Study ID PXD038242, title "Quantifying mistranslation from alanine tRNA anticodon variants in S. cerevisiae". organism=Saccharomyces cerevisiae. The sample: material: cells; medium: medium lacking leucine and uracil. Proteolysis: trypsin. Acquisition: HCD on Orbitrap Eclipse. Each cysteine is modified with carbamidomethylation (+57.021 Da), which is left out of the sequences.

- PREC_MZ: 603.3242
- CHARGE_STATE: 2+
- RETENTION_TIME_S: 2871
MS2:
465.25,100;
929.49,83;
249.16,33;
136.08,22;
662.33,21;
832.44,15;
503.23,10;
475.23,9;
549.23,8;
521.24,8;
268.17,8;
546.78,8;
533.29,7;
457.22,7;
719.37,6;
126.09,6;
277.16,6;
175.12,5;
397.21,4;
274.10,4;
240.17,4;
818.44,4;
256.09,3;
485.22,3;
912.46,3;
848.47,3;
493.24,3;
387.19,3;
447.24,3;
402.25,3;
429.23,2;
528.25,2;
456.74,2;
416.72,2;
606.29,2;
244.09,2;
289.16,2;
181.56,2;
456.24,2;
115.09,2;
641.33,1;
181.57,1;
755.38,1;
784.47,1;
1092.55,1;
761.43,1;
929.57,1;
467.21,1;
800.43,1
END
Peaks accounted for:
y1 175.12
y2 289.16
y3 402.25
y4 533.29
y5 662.33
y6 832.44
y6²⁺ 416.72
y7 929.49
y7²⁺ 465.25
y8 1092.55
y8²⁺ 546.78
b2 277.16
y7-NH3 912.46
y7-H2O²⁺ 456.24
y7-NH3²⁺ 456.74
a2 249.16
internal PK(ac)-CO 240.17
internal PK(ac) 268.17
internal PK(ac)E 397.21
internal PK(ac)EM 528.25
internal PK(ac)EML 641.33
internal PK(ac)EMLN 755.38
imm K(ac)-NH3 126.09
imm Y 136.08
Putative IDs:
- IYPK(ac)EMLNR (prob. 0.99)
Mods: acetylation on K4
Calculated mass: 1204.6274 Da
Error: +5.3 ppm
Backbone bonds with an ion: 8 of 8
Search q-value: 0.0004
Protein match: V-type proton ATPase subunit B (VMA2, P16140)
Species: Saccharomyces cerevisiae
Measured neutral mass: 1204.634 Da
Stretches of unproven order: none